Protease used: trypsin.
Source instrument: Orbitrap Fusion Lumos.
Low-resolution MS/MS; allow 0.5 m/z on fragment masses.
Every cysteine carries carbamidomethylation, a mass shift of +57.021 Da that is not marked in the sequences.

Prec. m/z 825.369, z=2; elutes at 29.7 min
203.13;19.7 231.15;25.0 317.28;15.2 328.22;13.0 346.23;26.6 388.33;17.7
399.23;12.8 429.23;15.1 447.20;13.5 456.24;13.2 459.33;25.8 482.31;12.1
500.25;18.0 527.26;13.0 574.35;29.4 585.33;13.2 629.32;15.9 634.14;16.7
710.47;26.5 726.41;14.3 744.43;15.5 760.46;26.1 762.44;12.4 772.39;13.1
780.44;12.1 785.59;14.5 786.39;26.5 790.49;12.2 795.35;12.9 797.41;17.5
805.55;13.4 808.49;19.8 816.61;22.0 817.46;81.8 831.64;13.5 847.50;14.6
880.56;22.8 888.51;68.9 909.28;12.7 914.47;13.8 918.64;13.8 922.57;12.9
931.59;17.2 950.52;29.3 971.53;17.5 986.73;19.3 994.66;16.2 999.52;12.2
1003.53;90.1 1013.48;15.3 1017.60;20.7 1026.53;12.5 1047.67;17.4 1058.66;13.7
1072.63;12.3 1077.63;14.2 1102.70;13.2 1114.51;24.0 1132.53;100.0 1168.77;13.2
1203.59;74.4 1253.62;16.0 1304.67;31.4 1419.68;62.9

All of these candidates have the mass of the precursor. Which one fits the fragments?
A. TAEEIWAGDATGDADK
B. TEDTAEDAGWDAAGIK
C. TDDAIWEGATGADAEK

It is B, TEDTAEDAGWDAAGIK. b and y ions with a match: 0 for A, 17 for B and 3 for C.

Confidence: confident
Fragment matches: a2 203.13, b2 231.15, y3 317.28, b3-H2O 328.22, b3 346.23, y4 388.33, b4-H2O 429.23, b4 447.20, y5 459.33, b5-H2O 500.25, y6 574.35, b6-H2O 629.32, y14++ 710.47, y7 760.46, b7 762.44, prec-H2O++ 816.61, y8 817.46, y9 888.51, y10 1003.53, y11-H2O 1114.51, y11 1132.53, y12 1203.59, y13 1304.67, y14 1419.68